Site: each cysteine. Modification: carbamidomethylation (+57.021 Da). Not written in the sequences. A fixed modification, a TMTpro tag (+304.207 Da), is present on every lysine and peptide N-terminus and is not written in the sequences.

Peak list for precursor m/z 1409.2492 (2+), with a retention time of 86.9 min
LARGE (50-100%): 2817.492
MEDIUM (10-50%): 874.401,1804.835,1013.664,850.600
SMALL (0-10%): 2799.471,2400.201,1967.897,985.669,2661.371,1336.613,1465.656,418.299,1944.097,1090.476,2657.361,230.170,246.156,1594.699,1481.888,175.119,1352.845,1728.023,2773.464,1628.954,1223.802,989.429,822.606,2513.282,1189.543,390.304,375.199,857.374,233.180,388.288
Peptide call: LKYPLEEFVTDNQQEEAR (prob. 99%)
Mods: only the fixed ones; Calculated mass: 2816.4842 Da; Mass error: -0.1 ppm; Share of listed intensity explained: 90%; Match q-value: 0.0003; Taxon: Rattus norvegicus; Measured neutral mass: 2816.484 Da
Identified fragments: y1 at 175.119, y2 at 246.156, y3 at 375.199, a1 at 390.304, b1 at 418.299, a2 at 822.606, b2 at 850.600, y7-NH3 at 857.374, y7 at 874.401, a3 at 985.669, y8 at 989.429, b3 at 1013.664, y9 at 1090.476, y10 at 1189.543, b5 at 1223.802, y11 at 1336.613, b6 at 1352.845, y12 at 1465.656, b7 at 1481.888, y13 at 1594.699, b8 at 1628.954, b9 at 1728.023, y15 at 1804.835, b11 at 1944.097, y16 at 1967.897, y17 at 2400.201, prec at 2817.492

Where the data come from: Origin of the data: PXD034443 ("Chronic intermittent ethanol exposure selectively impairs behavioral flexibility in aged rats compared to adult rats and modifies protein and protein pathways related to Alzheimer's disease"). Sample species: Rattus norvegicus. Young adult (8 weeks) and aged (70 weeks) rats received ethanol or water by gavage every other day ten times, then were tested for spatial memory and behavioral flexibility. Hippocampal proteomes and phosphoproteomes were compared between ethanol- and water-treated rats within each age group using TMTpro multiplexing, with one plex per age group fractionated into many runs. Recorded for this sample: material: hippocampus; time: young adult (8 weeks old at start); tmt mix: ethanol gavage and water gavage rats; fraction: 4. Protein cleavage by trypsin. MS used: Q Exactive HF.